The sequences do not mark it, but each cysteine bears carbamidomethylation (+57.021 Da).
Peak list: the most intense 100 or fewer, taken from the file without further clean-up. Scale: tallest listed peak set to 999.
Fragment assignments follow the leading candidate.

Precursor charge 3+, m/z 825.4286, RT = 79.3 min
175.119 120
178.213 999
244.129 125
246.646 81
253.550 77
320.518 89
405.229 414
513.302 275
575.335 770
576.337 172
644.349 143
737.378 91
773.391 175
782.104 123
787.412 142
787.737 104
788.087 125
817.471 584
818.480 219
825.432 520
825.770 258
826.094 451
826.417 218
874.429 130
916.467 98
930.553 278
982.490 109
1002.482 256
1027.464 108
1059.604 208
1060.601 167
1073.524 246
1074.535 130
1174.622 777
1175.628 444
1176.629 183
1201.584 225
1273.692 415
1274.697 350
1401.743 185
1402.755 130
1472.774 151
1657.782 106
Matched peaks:
m/z 175.119: y(1) +R
m/z 405.229: y(3) +MV
m/z 575.335: y(5) +GI
m/z 817.471: y(6) +K(+114.04)
m/z 930.553: y(7) +L
m/z 1059.604: y(8) +E
m/z 1174.622: y(9) +D
m/z 1273.692: y(10) +V
m/z 1401.743: y(11) +Q
m/z 1472.774: y(12) +A
m/z 513.302: b(5)
m/z 644.349: b(6) +M
m/z 773.391: b(7) +E
m/z 874.429: b(8) +T
m/z 1002.482: b(9) +Q
m/z 1073.524: b(10) +A
m/z 1201.584: b(11) +Q
m/z 1657.782: b(15)
m/z 825.432: prec³⁺
m/z 244.129: DK internal
m/z 576.337: y(5) M+1
m/z 818.480: y(6) M+1
m/z 825.770: prec³⁺ M+1
m/z 1060.601: y(8) M+1
m/z 1074.535: b(10) M+1
m/z 1175.628: y(9) M+1
m/z 1176.629: y(9) M+2
m/z 1274.697: y(10) M+1
m/z 1402.755: y(11) M+1
Possible peptides:
1. GLDKVMETQAQVDELK(+114.04)GIMVR (99%)
PTMs: a diglycine remnant of ubiquitin on K16
Formula: C104H180N30O35S2
Precursor error: -1.2 ppm
Explained intensity: 74%
Bonds covered: 14 of 20
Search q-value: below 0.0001
Protein: Vesicle-associated membrane protein 7 (VAMP7, P51809)
Position in protein: 122-142
Order taken from the database: G1-V5, G17-I18, M19-V20

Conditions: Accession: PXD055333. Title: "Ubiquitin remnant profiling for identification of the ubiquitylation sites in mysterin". Source organism: Homo sapiens. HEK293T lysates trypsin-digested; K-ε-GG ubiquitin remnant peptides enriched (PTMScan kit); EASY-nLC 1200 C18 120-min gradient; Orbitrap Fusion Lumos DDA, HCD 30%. The sample: strain: HEK293T; material: cells; extract: K-ε-GG ubiquitin remnant peptide enrichment. Protease: trypsin. Fragmentation was carried out by HCD, with Orbitrap Fusion Lumos as the instrument.